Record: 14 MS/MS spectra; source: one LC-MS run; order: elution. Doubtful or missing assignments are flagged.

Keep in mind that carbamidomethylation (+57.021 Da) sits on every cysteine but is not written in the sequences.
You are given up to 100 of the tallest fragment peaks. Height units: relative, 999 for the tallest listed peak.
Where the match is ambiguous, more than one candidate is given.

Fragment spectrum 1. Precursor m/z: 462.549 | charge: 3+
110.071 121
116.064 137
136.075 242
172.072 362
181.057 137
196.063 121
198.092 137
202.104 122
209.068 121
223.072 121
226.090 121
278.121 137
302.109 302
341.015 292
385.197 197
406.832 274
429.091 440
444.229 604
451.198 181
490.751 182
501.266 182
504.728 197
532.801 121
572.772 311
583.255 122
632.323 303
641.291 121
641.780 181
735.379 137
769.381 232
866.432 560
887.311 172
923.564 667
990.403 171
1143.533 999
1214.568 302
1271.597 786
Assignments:
| m/z | ion |
|---|---|
| 1143.533 | y9+ |
| 1271.597 | y11+ |
| 866.432 | y7+ |
| 172.072 | b2+ |
| 632.323 | y5+ |
| 1214.568 | y10+ |
| 136.075 | Imm-Y |
| 769.381 | y6+ |
| 385.197 | y6++ |
| 490.751 | y8++ |
| 110.071 | Imm-H |
| 226.090 | b3-NH3+ |
Putative peptide: NGAYNPHSICPR
Probability correct: 0.95

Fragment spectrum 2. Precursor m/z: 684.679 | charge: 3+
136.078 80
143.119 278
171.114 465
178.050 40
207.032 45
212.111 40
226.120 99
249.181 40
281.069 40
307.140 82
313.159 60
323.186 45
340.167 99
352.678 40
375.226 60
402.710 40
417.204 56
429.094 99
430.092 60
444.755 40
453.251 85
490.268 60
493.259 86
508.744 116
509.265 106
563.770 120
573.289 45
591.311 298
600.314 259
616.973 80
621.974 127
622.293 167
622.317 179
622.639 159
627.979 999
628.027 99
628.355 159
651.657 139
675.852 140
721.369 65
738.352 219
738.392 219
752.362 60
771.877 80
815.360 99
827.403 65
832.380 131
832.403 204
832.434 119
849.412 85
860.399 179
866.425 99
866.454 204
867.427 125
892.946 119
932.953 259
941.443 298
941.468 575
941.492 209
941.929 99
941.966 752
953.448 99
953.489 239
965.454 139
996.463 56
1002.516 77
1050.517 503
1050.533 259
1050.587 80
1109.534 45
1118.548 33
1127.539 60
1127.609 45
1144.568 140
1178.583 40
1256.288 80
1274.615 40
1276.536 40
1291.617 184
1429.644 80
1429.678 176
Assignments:
| m/z | ion |
|---|---|
| 627.979 | y16+++ |
| 941.966 | y16++ isotope |
| 941.468 | y16++ |
| 1050.517 | y9+ |
| 171.114 | b2+ |
| 591.311 | y5+ |
| 143.119 | a2+ |
| 932.953 | y16-NH3++ |
| 953.489 | y8+ |
| 738.392 | y6+ |
| 1429.678 | y12+ |
| 651.657 | y17+++ |
| 892.946 | y15++ |
| 340.167 | int. PNQ |
| 866.425 | y7+ |
| 493.259 | b5-NH3+ |
| 849.412 | y7-NH3+ |
| 453.251 | int. PNQL |
| 771.877 | y13++ |
| 1002.516 | b9+ |
| 721.369 | y6-NH3+ |
| 827.403 | y14-NH3++ |
| 375.226 | y3+ |
| 490.268 | y4+ |
| 417.204 | int. TDIS |
| 573.289 | y5-H2O+ |
| 1178.583 | y10+ |
| 1274.615 | y11-H2O+ |
Putative peptide: VAPNQLHNQPSQFTDISR
Probability correct: 0.99
Protein: P-type phospholipid transporter (T265_08362, A0A074Z9E9)

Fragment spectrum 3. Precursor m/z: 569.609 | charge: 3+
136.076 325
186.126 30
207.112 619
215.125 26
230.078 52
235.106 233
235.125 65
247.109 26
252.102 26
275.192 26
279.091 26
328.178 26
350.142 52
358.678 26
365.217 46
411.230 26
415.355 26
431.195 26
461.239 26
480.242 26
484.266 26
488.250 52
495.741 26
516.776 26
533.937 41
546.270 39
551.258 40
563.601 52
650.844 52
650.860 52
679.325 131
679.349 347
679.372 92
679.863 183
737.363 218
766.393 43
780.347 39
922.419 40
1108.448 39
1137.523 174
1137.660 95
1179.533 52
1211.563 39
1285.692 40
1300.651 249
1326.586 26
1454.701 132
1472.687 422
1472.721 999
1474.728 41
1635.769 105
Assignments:
| m/z | ion |
|---|---|
| 1472.721 | y14+ |
| 207.112 | a2+ |
| 679.349 | y13++ |
| 136.076 | Imm-Y |
| 1300.651 | y12+ |
| 235.106 | b2+ |
| 1454.701 | y14-H2O+ |
| 1635.769 | y15+ |
| 230.078 | int. ND |
| 350.142 | b3+ |
| 563.601 | precursor-H2O+++ |
| 650.844 | y12++ |
| 365.217 | y3+ |
| 780.347 | y7+ |
| 480.242 | y4+ |
| 495.741 | y9++ |
Putative peptide: AYDGPGRPLNDADAFK
Probability correct: 0.85
Alternative assignments: other, probability 0.15

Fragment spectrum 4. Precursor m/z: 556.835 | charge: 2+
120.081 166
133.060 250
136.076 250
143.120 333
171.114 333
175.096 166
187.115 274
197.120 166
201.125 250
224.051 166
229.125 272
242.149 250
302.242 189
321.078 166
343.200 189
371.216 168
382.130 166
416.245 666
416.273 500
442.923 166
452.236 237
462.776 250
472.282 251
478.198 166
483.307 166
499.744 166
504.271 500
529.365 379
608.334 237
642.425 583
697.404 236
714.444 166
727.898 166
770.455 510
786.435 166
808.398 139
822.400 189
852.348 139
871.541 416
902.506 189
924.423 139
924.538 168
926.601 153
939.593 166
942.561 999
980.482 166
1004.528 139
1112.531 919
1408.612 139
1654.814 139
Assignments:
| m/z | ion |
|---|---|
| 942.561 | y9+ |
| 416.245 | y4+ |
| 642.425 | y6+ |
| 770.455 | y7+ |
| 871.541 | y8+ |
| 143.120 | a2+ |
| 171.114 | b2+ |
| 201.125 | y2-NH3+ |
| 242.149 | b3+ |
| 462.776 | y9-H2O++ |
| 697.404 | b7+ |
| 343.200 | b4+ |
| 924.538 | y9-H2O+ |
Putative peptide: AVATQLLPTAK
Probability correct: 0.85
Alternative assignments: other, probability 0.15
Protein: Fibronectin type III domain protein (T265_10050, A0A074Z3P4)

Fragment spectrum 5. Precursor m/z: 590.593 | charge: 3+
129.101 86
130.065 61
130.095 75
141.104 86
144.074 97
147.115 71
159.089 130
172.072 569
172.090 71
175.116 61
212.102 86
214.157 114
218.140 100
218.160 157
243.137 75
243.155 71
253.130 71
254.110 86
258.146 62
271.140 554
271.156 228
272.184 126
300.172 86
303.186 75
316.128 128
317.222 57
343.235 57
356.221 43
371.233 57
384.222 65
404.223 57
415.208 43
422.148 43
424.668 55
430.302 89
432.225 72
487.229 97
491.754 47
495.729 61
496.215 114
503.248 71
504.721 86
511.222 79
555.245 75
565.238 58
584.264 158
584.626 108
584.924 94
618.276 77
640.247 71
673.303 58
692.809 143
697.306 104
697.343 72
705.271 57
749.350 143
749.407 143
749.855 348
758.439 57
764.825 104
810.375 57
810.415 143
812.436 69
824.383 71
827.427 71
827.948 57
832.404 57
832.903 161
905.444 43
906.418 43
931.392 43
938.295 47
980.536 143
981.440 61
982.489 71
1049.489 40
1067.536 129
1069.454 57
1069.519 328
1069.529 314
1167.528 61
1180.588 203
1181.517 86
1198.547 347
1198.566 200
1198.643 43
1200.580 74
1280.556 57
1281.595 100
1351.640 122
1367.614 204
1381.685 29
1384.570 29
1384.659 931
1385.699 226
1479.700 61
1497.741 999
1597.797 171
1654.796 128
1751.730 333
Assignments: no assignments
Putative peptide: not identified

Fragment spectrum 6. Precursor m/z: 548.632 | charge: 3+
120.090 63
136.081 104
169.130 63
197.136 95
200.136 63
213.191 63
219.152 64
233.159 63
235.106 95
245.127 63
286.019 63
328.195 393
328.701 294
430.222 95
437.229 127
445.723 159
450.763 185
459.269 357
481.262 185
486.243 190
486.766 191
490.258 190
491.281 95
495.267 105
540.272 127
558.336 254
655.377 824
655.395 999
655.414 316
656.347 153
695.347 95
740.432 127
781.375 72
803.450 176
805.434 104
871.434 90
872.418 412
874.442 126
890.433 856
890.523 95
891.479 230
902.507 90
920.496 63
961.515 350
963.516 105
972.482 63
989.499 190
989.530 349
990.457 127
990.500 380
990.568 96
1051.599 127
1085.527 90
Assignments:
| m/z | ion |
|---|---|
| 655.395 | y6+ |
| 890.433 | b8+ |
| 872.418 | b8-H2O+ |
| 328.195 | y6++ |
| 459.269 | y4+ |
| 961.515 | a9+ |
| 328.701 | y6++ isotope |
| 558.336 | y5+ |
| 486.243 | b9-H2O++ |
| 989.499 | b9+ |
| 445.723 | b8++ |
| 495.267 | b9++ |
| 200.136 | b3-H2O++ |
| 233.159 | a2+ |
| 972.482 | b9-NH3+ |
Putative peptide: FLRPSSDSVPVNLGR
Probability correct: 0.80
Alternative assignments: other, probability 0.20

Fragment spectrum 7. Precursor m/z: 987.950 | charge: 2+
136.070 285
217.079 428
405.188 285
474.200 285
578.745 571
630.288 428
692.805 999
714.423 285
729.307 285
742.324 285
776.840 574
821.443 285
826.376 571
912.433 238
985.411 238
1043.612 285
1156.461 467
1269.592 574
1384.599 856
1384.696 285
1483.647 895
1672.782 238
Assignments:
| m/z | ion |
|---|---|
| 692.805 | b12++ |
| 1483.647 | b13+ |
| 1384.599 | b12+ |
| 776.840 | b14-H2O++ |
| 1269.592 | b11+ |
| 578.745 | b10++ |
| 826.376 | b15-H2O++ |
| 1156.461 | b10+ |
| 217.079 | int. SE |
| 630.288 | b5+ |
| 405.188 | y4+ |
| 742.324 | b13++ |
| 912.433 | b8+ |
Putative peptide: YSIEHPANEDLDVSVSEA
Probability correct: 0.90
Protein: DUF4139 domain-containing protein (T265_14322, A0A074ZNH4)

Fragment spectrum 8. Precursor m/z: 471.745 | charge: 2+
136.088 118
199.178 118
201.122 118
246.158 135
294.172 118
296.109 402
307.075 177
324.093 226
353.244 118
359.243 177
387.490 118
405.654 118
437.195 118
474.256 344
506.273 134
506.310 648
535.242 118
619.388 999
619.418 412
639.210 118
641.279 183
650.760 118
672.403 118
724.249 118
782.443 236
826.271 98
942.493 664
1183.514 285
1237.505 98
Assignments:
| m/z | ion |
|---|---|
| 619.388 | y5+ |
| 942.493 | precursor+ |
| 506.310 | y4+ |
| 296.109 | a2+ |
| 782.443 | y6+ |
| 324.093 | b2+ |
| 359.243 | y3+ |
| 246.158 | y2+ |
| 437.195 | b3+ |
Putative peptide: CYIFIAR
Probability correct: 0.95
Protein: C2 domain-containing protein (T265_08582, A0A074ZD10)

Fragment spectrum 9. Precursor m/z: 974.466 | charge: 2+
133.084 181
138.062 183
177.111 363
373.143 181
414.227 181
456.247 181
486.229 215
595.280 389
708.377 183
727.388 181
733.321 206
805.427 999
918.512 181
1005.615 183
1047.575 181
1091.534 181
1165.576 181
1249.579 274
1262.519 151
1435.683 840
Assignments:
| m/z | ion |
|---|---|
| 805.427 | y7+ |
| 1435.683 | y13+ |
| 595.280 | y5+ |
| 708.377 | y6+ |
| 373.143 | int. AADD |
| 918.512 | y8+ |
Putative peptide: LQEAAADDESLPISAFDR
Probability correct: 0.90
Protein: Dynein heavy chain, cytoplasmic (X801_01302, A0A1S8X8M4)

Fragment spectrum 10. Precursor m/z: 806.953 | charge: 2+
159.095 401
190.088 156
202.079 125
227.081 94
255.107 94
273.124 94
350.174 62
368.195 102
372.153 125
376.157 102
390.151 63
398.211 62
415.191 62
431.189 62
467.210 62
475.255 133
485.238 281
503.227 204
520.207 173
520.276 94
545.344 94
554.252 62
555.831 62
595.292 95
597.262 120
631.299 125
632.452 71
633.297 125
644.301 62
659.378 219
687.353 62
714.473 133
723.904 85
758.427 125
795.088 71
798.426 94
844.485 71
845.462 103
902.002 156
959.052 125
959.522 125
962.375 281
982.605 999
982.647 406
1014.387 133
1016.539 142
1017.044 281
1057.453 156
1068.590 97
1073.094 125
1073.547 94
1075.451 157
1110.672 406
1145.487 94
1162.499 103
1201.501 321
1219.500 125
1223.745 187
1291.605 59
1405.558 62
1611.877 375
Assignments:
| m/z | ion |
|---|---|
| 982.605 | y9+ |
| 1110.672 | y10+ |
| 485.238 | b5-H2O+ |
| 659.378 | y6+ |
| 503.227 | b5+ |
| 1223.745 | y11+ |
| 475.255 | a5+ |
| 202.079 | b2+ |
| 372.153 | b4-H2O+ |
| 631.299 | b6+ |
| 1068.590 | b10+ |
| 545.344 | y5+ |
| 798.426 | precursor-NH3++ |
| 390.151 | b4+ |
| 555.831 | y10++ |
Putative peptide: SNSTLQPILNGLVTR
Probability correct: 0.90

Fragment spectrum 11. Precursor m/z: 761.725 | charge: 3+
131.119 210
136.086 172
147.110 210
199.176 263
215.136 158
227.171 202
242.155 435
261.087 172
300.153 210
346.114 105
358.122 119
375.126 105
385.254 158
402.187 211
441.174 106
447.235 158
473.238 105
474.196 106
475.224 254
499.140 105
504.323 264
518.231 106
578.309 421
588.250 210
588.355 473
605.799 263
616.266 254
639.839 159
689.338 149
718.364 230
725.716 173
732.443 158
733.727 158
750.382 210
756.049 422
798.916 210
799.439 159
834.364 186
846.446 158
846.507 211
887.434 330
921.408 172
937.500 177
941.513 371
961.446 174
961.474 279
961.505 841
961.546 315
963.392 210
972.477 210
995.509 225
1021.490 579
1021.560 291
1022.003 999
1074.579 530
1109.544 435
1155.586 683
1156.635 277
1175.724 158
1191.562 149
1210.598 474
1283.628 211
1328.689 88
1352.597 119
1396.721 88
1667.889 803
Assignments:
| m/z | ion |
|---|---|
| 1022.003 | y19++ isotope |
| 1667.889 | y16+ |
| 1155.586 | y11+ |
| 1021.490 | y19++ |
| 588.355 | y6+ |
| 242.155 | b2+ |
| 756.049 | precursor-NH3+++ |
| 578.309 | y11++ |
| 941.513 | y18++ |
| 887.434 | b8+ |
| 616.266 | b5+ |
| 402.187 | b3+ |
| 1283.628 | y12+ |
| 798.916 | y15++ |
| 1396.721 | y13+ |
Putative peptide: LQCDVASILQPHFADGGLVSR
Probability correct: 0.80
Alternative assignments: other, probability 0.20

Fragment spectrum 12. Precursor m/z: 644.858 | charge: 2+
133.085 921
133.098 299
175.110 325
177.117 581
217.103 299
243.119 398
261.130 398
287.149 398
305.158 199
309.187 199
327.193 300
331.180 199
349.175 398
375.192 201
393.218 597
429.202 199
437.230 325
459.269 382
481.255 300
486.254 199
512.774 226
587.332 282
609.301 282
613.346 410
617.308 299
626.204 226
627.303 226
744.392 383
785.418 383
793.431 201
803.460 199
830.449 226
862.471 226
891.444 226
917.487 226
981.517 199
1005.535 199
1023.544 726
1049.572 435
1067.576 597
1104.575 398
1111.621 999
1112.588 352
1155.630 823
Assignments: no assignments
Putative peptide: no reliable match

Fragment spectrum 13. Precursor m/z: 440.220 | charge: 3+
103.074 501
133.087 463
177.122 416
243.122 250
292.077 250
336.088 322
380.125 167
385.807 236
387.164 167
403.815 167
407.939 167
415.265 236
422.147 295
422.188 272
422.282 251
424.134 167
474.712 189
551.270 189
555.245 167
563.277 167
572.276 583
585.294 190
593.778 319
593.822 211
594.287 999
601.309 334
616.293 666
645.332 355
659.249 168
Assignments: no assignments
Putative peptide: unidentified

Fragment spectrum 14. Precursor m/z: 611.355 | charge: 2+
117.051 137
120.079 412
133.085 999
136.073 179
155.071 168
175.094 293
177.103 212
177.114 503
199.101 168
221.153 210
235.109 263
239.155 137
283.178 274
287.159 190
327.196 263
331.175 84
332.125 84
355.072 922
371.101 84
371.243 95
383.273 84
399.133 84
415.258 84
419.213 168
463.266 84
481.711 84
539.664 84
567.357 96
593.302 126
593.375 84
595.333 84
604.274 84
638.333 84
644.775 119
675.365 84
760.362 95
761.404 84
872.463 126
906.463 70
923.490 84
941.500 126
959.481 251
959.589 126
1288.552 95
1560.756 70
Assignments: no assignments
Putative peptide: unidentified

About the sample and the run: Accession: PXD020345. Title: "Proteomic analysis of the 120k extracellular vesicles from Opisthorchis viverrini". Organism of origin: Opisthorchis viverrini. Experimental condition: material: 120k extracellular vesicles from adult worm excretory/secretory products; medium: RPMI 1640 with 1% glucose; extract: intravesicular cargo proteins (sonication release); fraction: gel slice 1. Proteins were digested with trypsin. Acquisition instrument: TripleTOF 6600.